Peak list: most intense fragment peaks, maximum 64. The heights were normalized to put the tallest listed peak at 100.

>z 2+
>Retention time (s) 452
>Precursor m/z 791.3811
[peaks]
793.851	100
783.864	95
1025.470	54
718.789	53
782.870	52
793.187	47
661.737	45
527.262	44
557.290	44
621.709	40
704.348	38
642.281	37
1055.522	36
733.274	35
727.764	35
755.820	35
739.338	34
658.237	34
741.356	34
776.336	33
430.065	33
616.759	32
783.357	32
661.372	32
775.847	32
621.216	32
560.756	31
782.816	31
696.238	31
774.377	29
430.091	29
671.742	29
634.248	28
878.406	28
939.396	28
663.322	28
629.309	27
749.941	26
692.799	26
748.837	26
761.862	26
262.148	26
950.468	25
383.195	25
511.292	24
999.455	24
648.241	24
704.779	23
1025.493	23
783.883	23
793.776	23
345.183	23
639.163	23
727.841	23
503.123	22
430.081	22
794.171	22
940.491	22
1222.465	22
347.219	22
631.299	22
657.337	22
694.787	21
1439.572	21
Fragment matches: 262.148 [y2] | 527.262 [y4] | 557.290 [b5] | 642.281 [y5] | 704.348 [b6] | 741.356 [y6] | 782.870 [prec-NH3++] | 878.406 [y7] | 940.491 [b8] | 1025.493 [y8] | 1055.522 [b9]
Rank 1: KEALDFHVDHQSR
How sure: secure, 99%
Modified residues: none | Elemental formula: C68H104N22O22 | Monoisotopic mass: 1580.7696 Da | Mass error: -13.8 ppm | Explained intensity: 19% | Cleavages seen: 6 of 12 | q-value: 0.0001 | Precursor neutral mass: 1580.748 Da

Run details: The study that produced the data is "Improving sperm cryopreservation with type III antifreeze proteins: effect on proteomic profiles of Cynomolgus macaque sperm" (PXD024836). Conditions of this sample: organism: Macaca fascicularis; material: sperm. Protein cleavage by trypsin. Spectra were acquired on timsTOF Pro.